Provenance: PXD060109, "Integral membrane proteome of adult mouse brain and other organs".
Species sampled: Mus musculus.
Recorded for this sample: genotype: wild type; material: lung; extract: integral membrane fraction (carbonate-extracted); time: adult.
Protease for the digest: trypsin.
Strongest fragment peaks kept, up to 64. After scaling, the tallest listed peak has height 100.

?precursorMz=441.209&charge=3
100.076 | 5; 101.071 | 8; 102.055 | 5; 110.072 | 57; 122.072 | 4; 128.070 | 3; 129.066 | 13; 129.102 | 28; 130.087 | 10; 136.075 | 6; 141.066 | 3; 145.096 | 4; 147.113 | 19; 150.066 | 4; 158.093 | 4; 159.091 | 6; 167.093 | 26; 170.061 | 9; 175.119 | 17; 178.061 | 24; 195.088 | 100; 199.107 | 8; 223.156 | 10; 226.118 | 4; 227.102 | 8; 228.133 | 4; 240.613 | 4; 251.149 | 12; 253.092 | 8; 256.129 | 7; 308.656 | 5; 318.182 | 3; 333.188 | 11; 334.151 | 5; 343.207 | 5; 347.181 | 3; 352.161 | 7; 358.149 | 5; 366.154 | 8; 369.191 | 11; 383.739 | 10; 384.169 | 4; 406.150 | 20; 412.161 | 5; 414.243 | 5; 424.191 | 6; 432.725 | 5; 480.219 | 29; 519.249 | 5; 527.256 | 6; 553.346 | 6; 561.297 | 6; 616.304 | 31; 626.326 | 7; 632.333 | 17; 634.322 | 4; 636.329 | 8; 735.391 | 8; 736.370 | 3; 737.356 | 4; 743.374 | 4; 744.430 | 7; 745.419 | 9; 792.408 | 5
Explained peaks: y1 175.119, y3 333.188, y5 519.249, y6 616.304, y6++ 308.656, b2 253.092, b3 352.161, b4 480.219, b4++ 240.613, y1-NH3 158.093, b3-H2O 334.151, imm Q 101.071, imm E 102.055, imm H 110.072
Top hit: HDVQPEPADGTR, probability 99%
Modifications: none | Elemental formula: C54H84N18O21 | Calculated mass: 1320.6058 Da | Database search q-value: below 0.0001 | Source protein: Metal transporter CNNM3 (Cnnm3, Q32NY4) | Precursor neutral mass: 1320.605 Da